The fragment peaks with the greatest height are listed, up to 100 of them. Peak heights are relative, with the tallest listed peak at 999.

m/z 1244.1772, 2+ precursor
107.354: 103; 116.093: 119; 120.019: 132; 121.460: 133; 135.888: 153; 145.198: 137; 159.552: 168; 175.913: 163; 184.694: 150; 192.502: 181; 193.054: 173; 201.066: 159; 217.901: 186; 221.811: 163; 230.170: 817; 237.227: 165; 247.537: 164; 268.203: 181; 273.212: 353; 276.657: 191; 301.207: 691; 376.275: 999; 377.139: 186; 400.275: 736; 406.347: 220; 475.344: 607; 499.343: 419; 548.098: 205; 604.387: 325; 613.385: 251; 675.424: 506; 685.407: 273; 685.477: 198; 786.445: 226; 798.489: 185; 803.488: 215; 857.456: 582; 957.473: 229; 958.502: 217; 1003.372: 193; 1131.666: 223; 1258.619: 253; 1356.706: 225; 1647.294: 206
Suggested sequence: [TMT6plex]-AVVNEDTQGNVSQLQAEVK[TMT6plex] 0.99
Mods: a TMT 6/10/11-plex tag on the N-terminus and a TMT 6/10/11-plex tag on K19; Elemental formula: C100[13C]8H181N27[15N]2O37; Calculated monoisotopic mass: 2486.3382 Da; Precursor error: +0.7 ppm; Intensity explained: 58%; Source protein: Kinesin-like protein KIF15 (KIF15, A0A8C0T7E2); Position in protein: 404-422; Protein's organism: Canis lupus; Measured neutral mass: 2486.340 Da; Residues the ladder does not order: E5-D6, Q8-V11, S12-L14
Marked peaks:
intact tag	230.170
a(1)	273.212
b(1)	301.207
y(1)	376.275
b(2)	400.275
y(2)	475.344
b(3)	499.343
y(3)	604.387
b(4)	613.385
y(4)	675.424
y(5)	803.488
b(6)	857.456
b(7)	958.502
y(8)	1131.666
b(11)	1356.706

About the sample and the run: Sample: Canis lupus familiaris. Sample details: strain: MDCK-II. The digesting enzyme was trypsin. What were the spectra measured on? Orbitrap Fusion Lumos.